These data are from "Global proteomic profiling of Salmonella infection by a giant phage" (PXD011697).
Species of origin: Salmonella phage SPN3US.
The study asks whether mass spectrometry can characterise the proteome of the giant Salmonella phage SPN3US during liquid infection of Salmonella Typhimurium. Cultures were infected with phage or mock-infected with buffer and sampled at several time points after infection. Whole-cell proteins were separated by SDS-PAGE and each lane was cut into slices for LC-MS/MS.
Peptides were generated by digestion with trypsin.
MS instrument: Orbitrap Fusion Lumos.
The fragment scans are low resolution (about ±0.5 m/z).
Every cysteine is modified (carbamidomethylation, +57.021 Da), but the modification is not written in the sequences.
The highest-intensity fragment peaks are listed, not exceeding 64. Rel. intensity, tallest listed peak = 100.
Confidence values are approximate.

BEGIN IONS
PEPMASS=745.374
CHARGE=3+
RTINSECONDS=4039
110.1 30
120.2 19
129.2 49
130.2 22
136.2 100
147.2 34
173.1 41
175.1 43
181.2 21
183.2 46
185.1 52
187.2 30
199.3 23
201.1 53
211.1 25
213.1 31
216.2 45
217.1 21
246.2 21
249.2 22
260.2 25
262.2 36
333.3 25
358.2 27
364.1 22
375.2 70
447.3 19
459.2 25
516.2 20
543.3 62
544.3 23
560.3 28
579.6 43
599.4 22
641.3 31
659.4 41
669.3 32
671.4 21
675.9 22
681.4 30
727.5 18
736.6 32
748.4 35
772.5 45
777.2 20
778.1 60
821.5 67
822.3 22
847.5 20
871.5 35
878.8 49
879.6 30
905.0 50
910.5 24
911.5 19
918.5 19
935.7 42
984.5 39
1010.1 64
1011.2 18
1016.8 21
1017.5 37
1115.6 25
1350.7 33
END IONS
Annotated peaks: 110.1 is imm. H, 120.2 is imm. F, 136.2 is imm. Y, 175.1 is y1+, 216.2 is b2+, 675.9 is y12++, 748.4 is y6+, 847.5 is y7+, 905.0 is y16++, 1010.1 is y18++, 1350.7 is y12+
Matches:
- TNPLYTGHPFGTTVTEETLR | high
- AEYTPHVDTGDYIIVLNADK | very low
Another sequence also explains some of the peaks.
Chemical formula: C99H152N26O33
Calculated monoisotopic mass: 2233.1015 Da
Share of listed intensity explained: 21%
Cleavages seen: 6 of 19
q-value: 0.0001
Neutral mass: 2233.100 Da